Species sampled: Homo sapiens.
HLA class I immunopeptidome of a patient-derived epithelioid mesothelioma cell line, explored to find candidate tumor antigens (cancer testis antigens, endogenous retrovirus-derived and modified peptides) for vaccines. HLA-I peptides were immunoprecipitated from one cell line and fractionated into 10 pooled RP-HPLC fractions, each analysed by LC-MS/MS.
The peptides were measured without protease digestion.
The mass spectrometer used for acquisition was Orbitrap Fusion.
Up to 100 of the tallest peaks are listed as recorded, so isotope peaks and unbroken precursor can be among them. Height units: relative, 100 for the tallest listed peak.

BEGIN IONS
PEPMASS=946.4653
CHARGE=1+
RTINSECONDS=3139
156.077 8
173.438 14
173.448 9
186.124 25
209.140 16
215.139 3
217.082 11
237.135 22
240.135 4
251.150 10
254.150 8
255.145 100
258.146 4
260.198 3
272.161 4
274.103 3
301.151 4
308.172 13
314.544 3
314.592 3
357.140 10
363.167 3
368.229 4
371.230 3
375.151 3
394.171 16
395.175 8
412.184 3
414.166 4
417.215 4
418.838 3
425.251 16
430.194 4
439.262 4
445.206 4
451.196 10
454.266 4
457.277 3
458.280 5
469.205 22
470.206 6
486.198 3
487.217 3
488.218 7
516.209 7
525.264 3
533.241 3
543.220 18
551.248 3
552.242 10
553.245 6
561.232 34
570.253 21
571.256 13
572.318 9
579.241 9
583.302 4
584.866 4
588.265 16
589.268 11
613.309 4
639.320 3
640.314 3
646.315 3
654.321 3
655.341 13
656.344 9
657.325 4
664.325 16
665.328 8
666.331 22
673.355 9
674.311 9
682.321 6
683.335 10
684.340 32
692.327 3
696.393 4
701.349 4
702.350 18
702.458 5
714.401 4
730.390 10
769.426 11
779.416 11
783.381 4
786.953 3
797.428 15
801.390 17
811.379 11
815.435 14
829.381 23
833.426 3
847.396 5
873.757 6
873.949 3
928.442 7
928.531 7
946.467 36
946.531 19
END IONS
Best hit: SEGTFGIHV
Reliability: very high
PTMs: none
Calculated monoisotopic mass: 945.4556 Da
Intensity explained: 38%
Cleavages seen: 7 of 8
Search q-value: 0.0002
From protein: Mitochondrial antiviral-signaling protein (MAVS, Q7Z434)
Protein positions: 462-470
Taxon: Homo sapiens
Precursor neutral mass: 945.458 Da
Order taken from the database: S1-E2
What each peak is: 255.145 y2, 368.229 y3, 425.251 y4, 572.318 y5, 730.390 y7, 217.082 b2, 274.103 b3, 375.151 b4, 579.241 b6, 692.327 b7, 829.381 b8, 237.135 y2-H2O, 357.140 b4-H2O, 561.232 b6-H2O, 674.311 b7-H2O, 811.379 b8-H2O, 551.248 a6, 664.325 a7, 801.390 a8, 946.467 p, 308.172 internal GIH, 363.167 internal GTFG, 665.328 a7 isotope